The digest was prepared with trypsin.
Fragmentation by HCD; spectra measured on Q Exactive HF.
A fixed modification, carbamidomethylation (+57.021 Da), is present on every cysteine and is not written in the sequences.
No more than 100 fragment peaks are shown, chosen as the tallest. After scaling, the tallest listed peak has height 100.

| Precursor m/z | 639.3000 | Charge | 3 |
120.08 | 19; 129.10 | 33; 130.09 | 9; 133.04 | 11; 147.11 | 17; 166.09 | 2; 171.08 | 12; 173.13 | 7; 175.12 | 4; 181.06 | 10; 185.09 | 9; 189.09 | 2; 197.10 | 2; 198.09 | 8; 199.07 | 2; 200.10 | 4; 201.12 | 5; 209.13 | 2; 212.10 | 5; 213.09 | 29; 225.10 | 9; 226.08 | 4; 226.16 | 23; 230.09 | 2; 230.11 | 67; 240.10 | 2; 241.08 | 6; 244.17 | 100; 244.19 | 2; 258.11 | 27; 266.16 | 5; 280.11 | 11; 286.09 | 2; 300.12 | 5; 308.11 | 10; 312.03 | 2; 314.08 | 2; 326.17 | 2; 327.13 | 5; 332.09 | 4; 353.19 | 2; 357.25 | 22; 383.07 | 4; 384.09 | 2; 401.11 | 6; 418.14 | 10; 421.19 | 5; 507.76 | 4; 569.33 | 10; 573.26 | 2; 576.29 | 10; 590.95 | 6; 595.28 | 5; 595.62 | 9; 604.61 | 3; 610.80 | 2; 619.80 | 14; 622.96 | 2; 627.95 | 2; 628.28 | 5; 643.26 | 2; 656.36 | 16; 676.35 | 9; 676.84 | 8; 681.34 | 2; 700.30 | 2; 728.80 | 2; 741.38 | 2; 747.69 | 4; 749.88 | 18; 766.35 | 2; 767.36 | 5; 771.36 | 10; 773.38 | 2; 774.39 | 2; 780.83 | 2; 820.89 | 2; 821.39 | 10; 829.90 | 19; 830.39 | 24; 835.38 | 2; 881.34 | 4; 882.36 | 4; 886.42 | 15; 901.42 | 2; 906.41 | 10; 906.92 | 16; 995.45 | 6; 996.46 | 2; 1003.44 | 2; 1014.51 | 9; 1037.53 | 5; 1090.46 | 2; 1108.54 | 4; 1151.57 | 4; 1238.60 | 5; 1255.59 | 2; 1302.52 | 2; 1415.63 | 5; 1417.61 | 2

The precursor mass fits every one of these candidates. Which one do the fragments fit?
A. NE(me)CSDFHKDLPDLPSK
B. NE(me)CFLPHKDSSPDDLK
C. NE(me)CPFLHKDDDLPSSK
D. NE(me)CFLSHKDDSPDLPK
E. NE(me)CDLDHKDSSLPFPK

NE(me)CFLSHKDDSPDLPK, labeled D. Matches (b and y ions) = 7 for A, 9 for B, 7 for C, 19 for D and 7 for E.

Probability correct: 0.90
Annotated peaks: 147.11 -> y1; 244.17 -> y2; 357.25 -> y3; 569.33 -> y5; 656.36 -> y6; 886.42 -> y8; 1014.51 -> y9; 507.76 -> y9++; 1151.57 -> y10; 576.29 -> y10++; 1238.60 -> y11; 619.80 -> y11++; 676.35 -> y12++; 749.88 -> y13++; 829.90 -> y14++; 901.42 -> y15++; 258.11 -> b2; 418.14 -> b3; 573.26 -> b9++; 129.10 -> y1-H2O; 130.09 -> y1-NH3; 226.16 -> y2-H2O; 610.80 -> y11-H2O++; 820.89 -> y14-H2O++; 821.39 -> y14-NH3++; 240.10 -> b2-H2O; 241.08 -> b2-NH3; 401.11 -> b3-NH3; 230.11 -> a2; 173.13 -> int. LS-CO; 185.09 -> int. SP; 197.10 -> int. SH-CO; 201.12 -> int. LS; 213.09 -> int. PD; 225.10 -> int. SH; 266.16 -> int. HK; 280.11 -> int. CF-CO; 300.12 -> int. DSP; 308.11 -> int. CF; 326.17 -> int. PDL; 353.19 -> int. SHK; 421.19 -> int. CFL; 120.08 -> immonium F; 133.04 -> immonium C(cam); 830.39 -> y14++ isotope